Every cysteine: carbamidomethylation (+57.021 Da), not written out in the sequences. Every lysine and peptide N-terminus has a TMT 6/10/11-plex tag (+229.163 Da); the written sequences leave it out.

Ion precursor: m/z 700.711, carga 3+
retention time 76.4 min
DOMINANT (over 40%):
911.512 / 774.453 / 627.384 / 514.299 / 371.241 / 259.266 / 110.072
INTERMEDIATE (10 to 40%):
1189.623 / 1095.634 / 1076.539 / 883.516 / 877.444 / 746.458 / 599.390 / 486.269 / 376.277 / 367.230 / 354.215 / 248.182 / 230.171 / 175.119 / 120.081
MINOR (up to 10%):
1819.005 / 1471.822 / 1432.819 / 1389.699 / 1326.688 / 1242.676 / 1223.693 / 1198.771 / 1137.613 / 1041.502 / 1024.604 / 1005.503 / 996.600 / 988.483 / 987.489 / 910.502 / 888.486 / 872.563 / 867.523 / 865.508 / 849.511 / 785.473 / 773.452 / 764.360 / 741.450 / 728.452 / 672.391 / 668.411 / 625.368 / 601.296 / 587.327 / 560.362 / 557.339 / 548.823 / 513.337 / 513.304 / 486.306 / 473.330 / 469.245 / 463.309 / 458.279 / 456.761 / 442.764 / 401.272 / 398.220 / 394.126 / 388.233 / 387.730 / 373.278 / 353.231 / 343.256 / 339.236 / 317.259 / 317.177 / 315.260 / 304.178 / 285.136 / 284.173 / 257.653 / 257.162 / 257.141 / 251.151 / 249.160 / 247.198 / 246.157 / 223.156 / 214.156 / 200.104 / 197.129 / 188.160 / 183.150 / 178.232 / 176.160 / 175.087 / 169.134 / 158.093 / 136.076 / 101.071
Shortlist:
1) HFLFHIAQLYDDPVR, 99%
Calculated monoisotopic mass: 2099.1155 Da | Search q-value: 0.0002 | From protein: Putative acyl-CoA dehydrogenase YdbM (ydbM, P96608) | Residues: 295-309 | Order not fixed by the main ion series: P13-V14
Peak labels:
y1: 175.119
y3: 371.241
y4: 486.269
y5: 601.296
y6: 764.360
y7: 877.444
y8: 1005.503
y9: 1076.539
y10: 1189.623
y11: 1326.688
b1: 367.230
b2: 514.299
b2++: 257.653
b3: 627.384
b4: 774.453
b4++: 387.730
b5: 911.512
b6: 1024.604
b7: 1095.634
b8: 1223.693
y1-NH3: 158.093
y2-NH3: 257.162
y3-H2O: 353.231
y3-NH3: 354.215
y4-NH3: 469.245
y8-H2O: 987.489
y8-NH3: 988.483
a1: 339.236
a2: 486.306
a3: 599.390
a4: 746.458
a5: 883.516
a6: 996.600
internal PV-CO: 169.134
internal PV: 197.129
internal AQ: 200.104
internal HI-CO: 223.156
internal HI: 251.151
internal FH-CO: 257.141
internal FH: 285.136
internal YDD: 394.126
internal LFH: 398.220
imm(Q): 101.071
imm(H): 110.072
imm(F): 120.081
imm(Y): 136.076
tag ion: 230.171

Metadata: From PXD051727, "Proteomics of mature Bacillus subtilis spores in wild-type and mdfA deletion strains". The sample was obtained from Bacillus subtilis PY79. Sample details: strain: PY79; material: mature spores; extract: high pH reversed-phase peptide fraction; fraction: 7. Digestion protease: trypsin. Spectra were acquired on Orbitrap Fusion.